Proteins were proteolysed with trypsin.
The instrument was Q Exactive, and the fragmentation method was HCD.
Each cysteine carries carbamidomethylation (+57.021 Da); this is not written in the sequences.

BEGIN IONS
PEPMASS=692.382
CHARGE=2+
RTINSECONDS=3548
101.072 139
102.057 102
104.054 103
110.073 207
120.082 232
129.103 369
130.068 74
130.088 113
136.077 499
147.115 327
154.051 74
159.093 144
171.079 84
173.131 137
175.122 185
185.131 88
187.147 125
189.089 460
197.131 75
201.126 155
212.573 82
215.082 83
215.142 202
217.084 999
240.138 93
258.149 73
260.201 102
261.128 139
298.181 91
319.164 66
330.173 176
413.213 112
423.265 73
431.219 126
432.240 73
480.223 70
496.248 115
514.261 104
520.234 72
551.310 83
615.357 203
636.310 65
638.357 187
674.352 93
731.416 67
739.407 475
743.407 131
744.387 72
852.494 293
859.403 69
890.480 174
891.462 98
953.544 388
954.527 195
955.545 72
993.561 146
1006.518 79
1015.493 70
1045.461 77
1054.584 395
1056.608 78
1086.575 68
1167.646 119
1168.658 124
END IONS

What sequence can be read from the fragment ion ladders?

The neutral mass of the precursor (m/z 692.382, 2+) is 1382.749 Da.

For the y series, read from the C-terminus and start from water plus a proton (19.018):
y1 147.115: +128.097 = K
y2 260.201: +113.086 = L/I
y3 423.265: +163.064 = Y
y5 638.357: +215.092 = a gap that fits N + T, or Q + S (order open)
y6 739.407: +101.050 = T
y7 852.494: +113.087 = L/I
y8 953.544: +101.050 = T
y9 1054.584: +101.040 = T
Intact peptide (MH+) less the final y ion: 329.17 = a gap that this step does not resolve

We read the b series from the N-terminus, starting from a proton (1.007):
b2 217.084: +216.077 = a gap that fits D + T, or E + S (order open)
b3 330.173: +113.089 = L/I
b4 431.219: +101.046 = T

Together the steps give [gap 216.077]LTTLT[gap 215.092]YLK, with each open stretch written as its mass. Read L as L or I.

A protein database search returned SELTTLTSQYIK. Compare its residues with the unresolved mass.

SE weighs 216.075, for the gap of 216.077.
SQ weighs 215.091, for the gap of 215.092.
The whole peptide comes to 1382.729 Da, against 1382.749 measured.

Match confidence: almost certain
Peak annotations: {"immonium Q": 101.072, "immonium E": 102.057, "y1-H2O": 129.103, "y1-NH3": 130.088, "immonium Y": 136.077, "y1": 147.115, "internal LT-CO": 187.147, "a2": 189.089, "internal LT-H2O": 197.131, "internal LT": 215.142, "b2": 217.084, "y2": 260.201, "b3": 330.173, "b4-H2O": 413.213, "y3": 423.265, "b4": 431.219, "b5-H2O": 514.261, "y5": 638.357, "y6": 739.407, "y7": 852.494, "y8": 953.544, "y9": 1054.584}